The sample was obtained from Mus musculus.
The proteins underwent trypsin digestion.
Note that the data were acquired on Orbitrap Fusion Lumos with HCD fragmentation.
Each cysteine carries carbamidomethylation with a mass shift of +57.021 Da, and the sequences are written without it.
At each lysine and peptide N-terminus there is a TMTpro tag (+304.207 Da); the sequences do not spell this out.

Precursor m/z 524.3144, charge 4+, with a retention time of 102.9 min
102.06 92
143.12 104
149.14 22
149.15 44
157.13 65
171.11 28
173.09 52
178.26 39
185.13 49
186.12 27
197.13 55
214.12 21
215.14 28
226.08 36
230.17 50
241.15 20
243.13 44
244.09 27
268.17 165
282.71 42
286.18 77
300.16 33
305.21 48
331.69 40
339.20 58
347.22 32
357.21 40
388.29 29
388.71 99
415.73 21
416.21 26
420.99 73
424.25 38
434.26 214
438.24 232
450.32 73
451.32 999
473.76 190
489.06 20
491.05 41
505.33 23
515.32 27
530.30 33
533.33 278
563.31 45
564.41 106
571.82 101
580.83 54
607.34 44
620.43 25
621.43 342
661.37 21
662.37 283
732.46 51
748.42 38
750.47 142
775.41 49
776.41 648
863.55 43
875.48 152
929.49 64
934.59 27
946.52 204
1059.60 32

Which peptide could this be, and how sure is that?
EVENVAITALEGLK
Confidence: almost certain, 99%
Other possibilities: none

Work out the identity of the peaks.
102.06 [E immonium] | 143.12 [internal VA-CO] | 157.13 [internal AI-CO] | 171.11 [internal VA] | 173.09 [internal TA] | 185.13 [internal AI] | 186.12 [internal NV-CO] | 197.13 [internal IT-H2O] | 214.12 [internal NV] | 215.14 [internal IT] | 226.08 [internal EN-H2O] | 243.13 [internal LE] | 244.09 [internal EN] | 268.17 [internal AIT-H2O] | 282.71 [y2 2+] | 286.18 [internal AIT] | 300.16 [internal LEG] | 305.21 [tag ion] | 357.21 [internal AITA] | 434.26 [b1] | 451.32 [y1] | 505.33 [a2] | 515.32 [b2-H2O] | 533.33 [b2] | 564.41 [y2] | 621.43 [y3] | 662.37 [b3] | 732.46 [y4-H2O] | 748.42 [a4] | 750.47 [y4] | 776.41 [b4] | 863.55 [y5] | 875.48 [b5] | 929.49 [b6-NH3] | 934.59 [y6] | 946.52 [b6] | 1059.60 [b7]

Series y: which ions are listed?
y1, y2, y3, y4, y5 and y6.

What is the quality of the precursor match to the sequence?
Taking 524.3130 as the calculated m/z, the error equals +2.7 ppm.